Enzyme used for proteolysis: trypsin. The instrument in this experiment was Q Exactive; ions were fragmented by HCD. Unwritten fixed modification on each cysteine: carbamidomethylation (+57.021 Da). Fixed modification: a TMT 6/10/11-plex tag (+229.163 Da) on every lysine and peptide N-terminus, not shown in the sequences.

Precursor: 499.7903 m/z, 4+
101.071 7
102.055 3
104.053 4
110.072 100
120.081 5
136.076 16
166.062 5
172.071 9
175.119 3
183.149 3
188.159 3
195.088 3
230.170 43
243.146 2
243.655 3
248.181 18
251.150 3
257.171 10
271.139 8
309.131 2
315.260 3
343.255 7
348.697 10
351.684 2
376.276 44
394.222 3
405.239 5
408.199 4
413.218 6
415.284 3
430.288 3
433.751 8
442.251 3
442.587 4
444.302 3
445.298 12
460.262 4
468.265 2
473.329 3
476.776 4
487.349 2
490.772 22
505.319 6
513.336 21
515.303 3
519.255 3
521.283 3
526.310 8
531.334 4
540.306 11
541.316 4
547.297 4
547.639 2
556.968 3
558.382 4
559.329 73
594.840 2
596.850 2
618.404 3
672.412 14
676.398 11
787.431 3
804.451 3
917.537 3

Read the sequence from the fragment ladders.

Neutral precursor mass: 1995.132 Da, from m/z 499.7903 at charge 4+.

y ions, from the C-terminus, starting at water plus a proton (19.018):
y1 376.276: +357.258 = K(+229.16)
y2 513.336: +137.060 = H
y3 676.398: +163.062 = Y
y4 804.451: +128.053 = Q
y5 917.537: +113.086 = L/I
Delta mass, final y ion to intact peptide (MH+): 1078.60 = a gap that this step does not resolve

Reading the b ions from the N-terminus, with a proton (1.007) as the start:
b1 343.255: +342.248 = L/I with the terminal +229.16
b2 444.302: +101.047 = T
b3 559.329: +115.027 = D
b4 672.412: +113.083 = L/I

Given the precursor mass, the b ion at 672.412 and the y ion at 917.537 break bonds that are 407.20 apart: a gap that this step does not resolve

What the steps support is LTDL[407.20 Da]LQYHK; they leave the rest open. Mass does not tell L from I, so L stands for either.

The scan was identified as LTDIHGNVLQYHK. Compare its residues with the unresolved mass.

HGNV weighs 407.192, for the gap of 407.20.
Peptide mass: 1995.131 Da (calculated).

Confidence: 99%
Peaks accounted for: 376.276 = y1, 513.336 = y2, 257.171 = y2^2, 676.398 = y3, 804.451 = y4, 917.537 = y5, 442.251 = y9^3, 343.255 = b1, 444.302 = b2, 559.329 = b3, 672.412 = b4, 405.239 = b5^2, 433.751 = b6^2, 490.772 = b7^2, 540.306 = b8^2, 596.850 = b9^2, 787.431 = y4-17, 394.222 = y4-17^2, 541.316 = b3-18, 315.260 = a1, 531.334 = a3, 172.071 = int GN, 195.088 = int HG, 251.150 = int IH, 271.139 = int GNV, 309.131 = int HGN, 408.199 = int HGNV, 101.071 = immonium Q, 110.072 = immonium H, 136.076 = immonium Y, 230.170 = tag ion, 442.587 = y9^3 isotope